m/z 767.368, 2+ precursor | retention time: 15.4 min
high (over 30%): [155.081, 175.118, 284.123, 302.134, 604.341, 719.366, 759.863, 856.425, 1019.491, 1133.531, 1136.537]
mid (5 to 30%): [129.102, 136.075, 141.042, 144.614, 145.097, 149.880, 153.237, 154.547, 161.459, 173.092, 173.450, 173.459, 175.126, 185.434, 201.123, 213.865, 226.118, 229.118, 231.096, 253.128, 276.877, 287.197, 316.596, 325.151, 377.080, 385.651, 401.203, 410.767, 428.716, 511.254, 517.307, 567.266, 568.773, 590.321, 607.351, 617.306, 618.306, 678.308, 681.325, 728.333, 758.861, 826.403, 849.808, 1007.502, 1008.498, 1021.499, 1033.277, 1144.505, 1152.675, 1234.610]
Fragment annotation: immonium Y (136.075), a2 (145.097), b2-18 (155.081), b2 (173.092), y1 (175.118), int(EV-28) (201.123), int(EV) (229.118), int(TE) (231.096), b3-18 (284.123), b3 (302.134), b4 (401.203), y8(2+) (428.716), y5 (517.307), y10(2+) (567.266), y6 (604.341), b6 (678.308), y12(2+) (681.325), y7 (719.366), p-17(2+) (758.861), y8 (856.425), y9 (1019.491), y10 (1133.531)
Top candidate: ATEVNYHDSGATIR (99%)
Modifications: none; Chemical formula: C64H100N20O24; Monoisotopic mass: 1532.7219 Da; Cleavages seen: 9 of 13; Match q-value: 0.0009; Source protein: UDP-N-acetylmuramoyl-L-alanyl-D-glutamate--2,6-diaminopimelate ligase (murE, Q8X9Z2); Position in protein: 276-289; Protein's organism: Escherichia coli; Observed mass: 1532.721 Da

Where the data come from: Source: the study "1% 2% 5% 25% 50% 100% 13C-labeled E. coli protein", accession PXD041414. Organism: Escherichia coli. Experimental condition: material: cells; medium: M9 minimal medium with glucose; extract: TCA-acetone protein extract, FASP tryptic digest; treatment: 13C-glucose labelling; dose: 5% 13C atom abundance. Digestion enzyme: trypsin. For these measurements the instrument was Orbitrap Fusion and fragmentation was done by HCD.